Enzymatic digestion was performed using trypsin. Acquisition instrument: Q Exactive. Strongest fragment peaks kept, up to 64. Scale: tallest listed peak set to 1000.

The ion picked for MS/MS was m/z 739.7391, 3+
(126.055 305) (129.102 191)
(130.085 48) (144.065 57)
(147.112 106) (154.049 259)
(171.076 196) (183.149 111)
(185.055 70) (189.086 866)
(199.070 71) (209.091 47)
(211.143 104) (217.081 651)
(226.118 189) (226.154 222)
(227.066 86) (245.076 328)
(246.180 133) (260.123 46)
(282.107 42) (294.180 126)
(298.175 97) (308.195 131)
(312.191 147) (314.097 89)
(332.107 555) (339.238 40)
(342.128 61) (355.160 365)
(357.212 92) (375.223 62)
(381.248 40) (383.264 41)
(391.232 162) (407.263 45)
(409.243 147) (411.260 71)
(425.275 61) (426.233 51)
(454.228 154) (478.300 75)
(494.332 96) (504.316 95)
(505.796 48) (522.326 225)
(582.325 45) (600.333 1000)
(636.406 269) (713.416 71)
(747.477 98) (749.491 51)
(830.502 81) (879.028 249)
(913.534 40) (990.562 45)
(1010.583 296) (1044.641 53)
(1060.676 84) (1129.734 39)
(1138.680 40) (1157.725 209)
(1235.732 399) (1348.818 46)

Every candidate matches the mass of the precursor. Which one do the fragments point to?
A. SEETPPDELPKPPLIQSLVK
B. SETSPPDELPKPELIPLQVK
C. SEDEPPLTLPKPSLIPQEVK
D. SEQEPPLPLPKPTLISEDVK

SEDEPPLTLPKPSLIPQEVK, choice C.

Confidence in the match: 99%
Explained peaks: 129.102 is y(1)-H2O, 130.085 is y(1)-NH3, 147.112 is y(1), 183.149 is int. PL-CO, 189.086 is a(2), 199.070 is b(2)-H2O, 211.143 is int. PL, 217.081 is b(2), 226.118 is int. PQ, 226.154 is int. PK, 227.066 is int. ED-H2O, 245.076 is int. ED, 246.180 is y(2), 294.180 is int. PLT-H2O, 298.175 is int. PSL, 308.195 is int. PPL, 312.191 is int. PLT, 314.097 is b(3)-H2O, 332.107 is b(3), 339.238 is int. LPK, 342.128 is int. DEP, 355.160 is int. PQE, 357.212 is y(6) 2+, 375.223 is y(3), 409.243 is int. PPLT, 411.260 is int. PSLI, 425.275 is int. PLTL, 454.228 is int. PQEV, 505.796 is y(9) 2+, 522.326 is int. PPLTL, 582.325 is y(5)-H2O, 600.333 is y(5), 636.406 is int. PKPSLI, 713.416 is y(6), 830.502 is y(15) 2+, 879.028 is y(16) 2+, 913.534 is y(8), 1010.583 is y(9), 1138.680 is y(10), 1235.732 is y(11), 1348.818 is y(12)